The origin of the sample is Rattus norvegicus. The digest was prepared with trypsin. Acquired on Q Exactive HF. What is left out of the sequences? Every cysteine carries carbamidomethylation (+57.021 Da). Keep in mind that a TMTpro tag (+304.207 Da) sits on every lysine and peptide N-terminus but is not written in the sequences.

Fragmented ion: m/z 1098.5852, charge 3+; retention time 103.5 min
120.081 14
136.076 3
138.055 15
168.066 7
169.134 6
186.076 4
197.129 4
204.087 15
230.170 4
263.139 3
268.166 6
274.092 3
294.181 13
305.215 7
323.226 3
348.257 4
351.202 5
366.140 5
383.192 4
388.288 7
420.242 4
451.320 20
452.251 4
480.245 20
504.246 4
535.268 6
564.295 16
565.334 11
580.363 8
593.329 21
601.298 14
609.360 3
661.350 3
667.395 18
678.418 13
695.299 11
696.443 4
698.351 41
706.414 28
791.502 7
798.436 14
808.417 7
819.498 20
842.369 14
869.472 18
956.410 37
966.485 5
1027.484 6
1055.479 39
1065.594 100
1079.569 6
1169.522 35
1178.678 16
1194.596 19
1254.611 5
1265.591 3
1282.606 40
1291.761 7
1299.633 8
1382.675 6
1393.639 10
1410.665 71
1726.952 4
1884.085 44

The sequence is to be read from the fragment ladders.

Since the precursor at m/z 1098.5852 has charge 3+, its neutral mass is 3292.734 Da.

Take water plus a proton (19.018) as the start and read the y series from the C-terminus:
y1 451.320: +432.302 = K(+304.21)
y2 580.363: +129.043 = E
y3 667.395: +87.032 = S
y4 798.436: +131.041 = M
y5 869.472: +71.036 = A
y7 1065.594: +196.122 = tentatively P + V, order unknown
y8 1178.678: +113.084 = L/I
y9 1291.761: +113.083 = L/I
y(n) 1884.085: +592.324 = tentatively C(+57.02) + K(+304.21), order unknown
What remains between the final y ion and the whole peptide (MH+)? 1409.66 = unidentified residues

b ions: N-terminus first, starting mass one proton (1.007):
b1 420.242: +419.235 = D with the terminal +304.21
b2 535.268: +115.026 = D
b3 695.299: +160.031 = C(+57.02)
b4 842.369: +147.070 = F
b5 956.410: +114.041 = N
b6 1055.479: +99.069 = V
b7 1169.522: +114.043 = N
b8 1282.606: +113.084 = L/I
b9 1410.665: +128.059 = Q

So far the sequence reads DDCFNVNLQ<592.324>LL<196.122>AMSEK, with masses in place of the unread parts. Read L as L or I.

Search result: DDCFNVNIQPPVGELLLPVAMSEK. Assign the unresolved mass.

The gap of 592.324 is PPVGEL, calculated 592.322.
The gap of 196.122 is PV, calculated 196.121.
Its calculated mass is 3292.733 Da, and the precursor gives 3292.734.

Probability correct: 99%
Marked peaks: 451.320 [y1] | 580.363 [y2] | 667.395 [y3] | 798.436 [y4] | 869.472 [y5] | 1065.594 [y7] | 1178.678 [y8] | 1291.761 [y9] | 1884.085 [y15] | 420.242 [b1] | 535.268 [b2] | 695.299 [b3] | 842.369 [b4] | 956.410 [b5] | 1055.479 [b6] | 1169.522 [b7] | 1282.606 [b8] | 1410.665 [b9] | 1393.639 [b9-NH3] | 1027.484 [a6] | 1254.611 [a8] | 1382.675 [a9] | 169.134 [internal PV-CO] | 197.129 [internal PV] | 268.166 [internal PVA] | 294.181 [internal PPV] | 351.202 [internal PPVG] | 383.192 [internal PVGE] | 480.245 [internal PPVGE] | 593.329 [internal PPVGEL] | 609.360 [internal PVGELL] | 120.081 [immonium F] | 305.215 [whole tag]